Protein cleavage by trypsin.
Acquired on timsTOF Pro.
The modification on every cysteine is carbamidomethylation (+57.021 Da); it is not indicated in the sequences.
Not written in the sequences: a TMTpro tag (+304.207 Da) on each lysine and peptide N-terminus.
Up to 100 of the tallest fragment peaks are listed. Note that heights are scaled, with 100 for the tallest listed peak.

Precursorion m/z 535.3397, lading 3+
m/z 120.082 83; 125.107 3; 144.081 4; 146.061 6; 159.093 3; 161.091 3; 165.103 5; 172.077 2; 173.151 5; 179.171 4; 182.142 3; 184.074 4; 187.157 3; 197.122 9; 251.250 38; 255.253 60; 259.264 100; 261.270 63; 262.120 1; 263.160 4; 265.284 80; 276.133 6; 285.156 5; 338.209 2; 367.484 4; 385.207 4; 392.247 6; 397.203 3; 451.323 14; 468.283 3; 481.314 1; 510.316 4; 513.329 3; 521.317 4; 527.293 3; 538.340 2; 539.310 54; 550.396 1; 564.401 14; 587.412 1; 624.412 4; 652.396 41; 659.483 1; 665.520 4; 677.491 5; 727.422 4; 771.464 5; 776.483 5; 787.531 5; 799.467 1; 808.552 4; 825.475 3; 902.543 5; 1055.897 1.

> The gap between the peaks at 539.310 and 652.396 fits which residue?
Difference 113.086, in line with leucine or isoleucine (L/I) (residue mass 113.084).

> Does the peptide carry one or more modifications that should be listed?
Negative.

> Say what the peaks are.
- 120.08: immonium F
- 392.25: b(1)
- 451.32: y(1)
- 539.31: b(2)
- 564.40: y(2)
- 624.41: a(3)
- 652.40: b(3)
- 677.49: y(3)
- 787.53: y(4)-H2O
- 799.47: b(4)

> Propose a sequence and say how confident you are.
SFLFQLLK
P(correct): 0.99
Runners-up: none in contention

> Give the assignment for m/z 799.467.
The identity of the m/z 799.467 peak is b(4): the first 4 residues (SFLF), charge 1+.

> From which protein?
Cyclin-dependent kinase 5 (Cdk5, G3HB69), residues 105 to 112.

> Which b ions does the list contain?
b1, b2, b3 and b4.

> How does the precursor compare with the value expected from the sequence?
Computed m/z 535.3404, giving -1.4 ppm error.